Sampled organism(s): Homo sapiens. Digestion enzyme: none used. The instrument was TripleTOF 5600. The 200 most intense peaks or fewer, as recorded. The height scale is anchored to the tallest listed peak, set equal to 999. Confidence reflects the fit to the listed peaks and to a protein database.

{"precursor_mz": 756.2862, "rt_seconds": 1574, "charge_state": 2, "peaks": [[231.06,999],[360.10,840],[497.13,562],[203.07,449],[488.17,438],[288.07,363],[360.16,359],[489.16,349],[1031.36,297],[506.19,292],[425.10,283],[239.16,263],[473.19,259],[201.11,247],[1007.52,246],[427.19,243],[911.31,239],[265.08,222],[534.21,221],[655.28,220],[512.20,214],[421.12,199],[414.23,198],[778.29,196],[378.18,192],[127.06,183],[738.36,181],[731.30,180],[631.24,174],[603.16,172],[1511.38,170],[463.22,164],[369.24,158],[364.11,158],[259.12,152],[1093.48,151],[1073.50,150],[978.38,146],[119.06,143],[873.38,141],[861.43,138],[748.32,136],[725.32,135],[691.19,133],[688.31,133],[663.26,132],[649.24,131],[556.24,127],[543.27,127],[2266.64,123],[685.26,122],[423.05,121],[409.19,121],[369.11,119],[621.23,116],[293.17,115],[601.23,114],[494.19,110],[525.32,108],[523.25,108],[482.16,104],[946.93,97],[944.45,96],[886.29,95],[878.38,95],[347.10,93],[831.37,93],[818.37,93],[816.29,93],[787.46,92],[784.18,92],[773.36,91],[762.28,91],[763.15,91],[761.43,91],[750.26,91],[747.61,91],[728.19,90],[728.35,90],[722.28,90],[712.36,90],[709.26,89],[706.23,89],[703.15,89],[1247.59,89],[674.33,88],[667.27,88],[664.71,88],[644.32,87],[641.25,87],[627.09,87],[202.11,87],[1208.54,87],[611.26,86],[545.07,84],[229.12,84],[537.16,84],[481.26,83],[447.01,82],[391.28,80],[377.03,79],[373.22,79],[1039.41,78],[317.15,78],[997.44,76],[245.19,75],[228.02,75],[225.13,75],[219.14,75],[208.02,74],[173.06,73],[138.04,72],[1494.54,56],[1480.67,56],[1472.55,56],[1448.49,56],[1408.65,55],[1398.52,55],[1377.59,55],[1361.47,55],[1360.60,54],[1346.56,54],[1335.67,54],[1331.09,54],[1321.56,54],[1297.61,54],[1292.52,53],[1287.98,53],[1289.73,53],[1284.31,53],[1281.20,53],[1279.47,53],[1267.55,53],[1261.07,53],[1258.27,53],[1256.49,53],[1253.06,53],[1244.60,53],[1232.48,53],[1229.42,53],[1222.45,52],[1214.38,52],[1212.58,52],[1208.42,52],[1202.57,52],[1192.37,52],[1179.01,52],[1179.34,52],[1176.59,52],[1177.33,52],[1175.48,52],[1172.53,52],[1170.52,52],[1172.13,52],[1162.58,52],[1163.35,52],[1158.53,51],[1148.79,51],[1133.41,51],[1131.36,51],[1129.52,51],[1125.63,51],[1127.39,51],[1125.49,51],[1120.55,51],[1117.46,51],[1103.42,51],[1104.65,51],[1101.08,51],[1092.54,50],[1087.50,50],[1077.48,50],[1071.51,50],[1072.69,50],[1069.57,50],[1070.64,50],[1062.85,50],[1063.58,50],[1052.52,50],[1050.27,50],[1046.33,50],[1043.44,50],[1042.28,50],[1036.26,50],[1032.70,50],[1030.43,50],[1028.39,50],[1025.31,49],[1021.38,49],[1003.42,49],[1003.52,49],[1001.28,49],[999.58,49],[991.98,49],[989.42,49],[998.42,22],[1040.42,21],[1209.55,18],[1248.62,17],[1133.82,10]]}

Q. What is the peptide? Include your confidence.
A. {"DDEIQFDDIGDDD": 0.99}

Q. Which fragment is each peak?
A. 203.07 -> a2; 231.06 -> b2; 360.10 -> b3; 421.12 -> y4; 473.19 -> b4; 506.19 -> int QFDD; 534.21 -> y5; 631.24 -> y6-H2O; 649.24 -> y6; 731.30 -> b6-NH3; 748.32 -> b6; 978.38 -> b8; 1021.38 -> y9-H2O; 1039.41 -> y9; 1040.42 -> y9+i

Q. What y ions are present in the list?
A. y4, y5, y6 and y9.

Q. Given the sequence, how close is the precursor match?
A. Computed m/z 756.2864, giving -0.3 ppm error.

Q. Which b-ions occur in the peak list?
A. b2, b3, b4, b6 and b8.

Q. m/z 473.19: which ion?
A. Ion: b4. m/z: 473.19. Corresponds to the first 4 residues (DDEI), charge 1+.